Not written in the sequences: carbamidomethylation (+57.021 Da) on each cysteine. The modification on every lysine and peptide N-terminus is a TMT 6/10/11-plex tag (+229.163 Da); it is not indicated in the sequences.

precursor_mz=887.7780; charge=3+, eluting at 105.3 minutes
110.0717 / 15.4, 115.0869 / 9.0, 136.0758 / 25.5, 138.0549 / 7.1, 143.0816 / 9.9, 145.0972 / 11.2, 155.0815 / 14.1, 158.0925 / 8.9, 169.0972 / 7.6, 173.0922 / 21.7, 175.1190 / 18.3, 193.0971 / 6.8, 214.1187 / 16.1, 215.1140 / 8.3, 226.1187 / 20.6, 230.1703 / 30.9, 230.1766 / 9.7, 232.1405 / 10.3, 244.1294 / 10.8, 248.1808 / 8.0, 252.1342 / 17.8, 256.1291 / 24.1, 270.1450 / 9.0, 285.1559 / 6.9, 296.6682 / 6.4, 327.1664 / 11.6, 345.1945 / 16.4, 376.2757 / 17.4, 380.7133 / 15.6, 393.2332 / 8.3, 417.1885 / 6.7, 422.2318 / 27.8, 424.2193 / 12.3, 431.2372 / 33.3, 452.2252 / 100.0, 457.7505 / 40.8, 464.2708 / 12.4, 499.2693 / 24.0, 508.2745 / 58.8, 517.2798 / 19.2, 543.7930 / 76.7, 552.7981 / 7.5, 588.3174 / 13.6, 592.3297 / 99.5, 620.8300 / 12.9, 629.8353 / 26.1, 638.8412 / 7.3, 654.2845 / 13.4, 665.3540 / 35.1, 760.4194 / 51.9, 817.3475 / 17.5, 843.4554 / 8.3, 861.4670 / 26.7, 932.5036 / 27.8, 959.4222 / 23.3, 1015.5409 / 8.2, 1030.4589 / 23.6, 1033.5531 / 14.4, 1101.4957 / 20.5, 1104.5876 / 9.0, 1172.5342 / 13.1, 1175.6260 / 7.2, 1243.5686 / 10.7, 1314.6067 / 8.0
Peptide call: YAQPATATAATAAAAAAAAYSDGYGR, probability 0.99
Modifications: only the fixed ones
Calculated monoisotopic mass: 2660.3033 Da
Precursor error: +3.3 ppm
Bond coverage: 20 of 25
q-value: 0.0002
From protein: RNA binding protein fox-1 homolog 2 (RBFOX2, O43251)
Protein positions: 330-355
Species: Homo sapiens
Measured neutral mass: 2660.312 Da
Order not fixed by the main ion series: P4-A5, T11-A12, S21-D22, G23-Y24
Matched peaks:
y4	452.2252
b3	592.3297
b5	760.4194
intact tag	230.1703
b7	932.5036
b6	861.4670
immonium Y	136.0758
y10	1030.4589
y9	959.4222
int AT	173.0922
int QP	226.1187
y11	1101.4957
y1	175.1190
int PAT-H2O	252.1342
y7	817.3475
int AAA	214.1187
b8	1033.5531
int AT-H2O	155.0815
y6	654.2845
y12	1172.5342
b2	464.2708
int AT-CO	145.0972
int ATA	244.1294
y13	1243.5686
y2	232.1405
int AA	143.0816
int PAT	270.1450
int AA-CO	115.0869
b9	1104.5876
y1-NH3	158.0925
b1	393.2332
y2-NH3	215.1140
b6-H2O	843.4554
b8-H2O	1015.5409
y14	1314.6067
int PA	169.0972
b10	1175.6260
int AAAA	285.1559

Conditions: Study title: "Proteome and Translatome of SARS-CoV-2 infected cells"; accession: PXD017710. Source organism: Homo sapiens. Conditions of this sample: run type: fraction series; material: cells; fraction: 5. The digesting enzyme was trypsin. For these measurements the instrument was Q Exactive HF and fragmentation was done by HCD.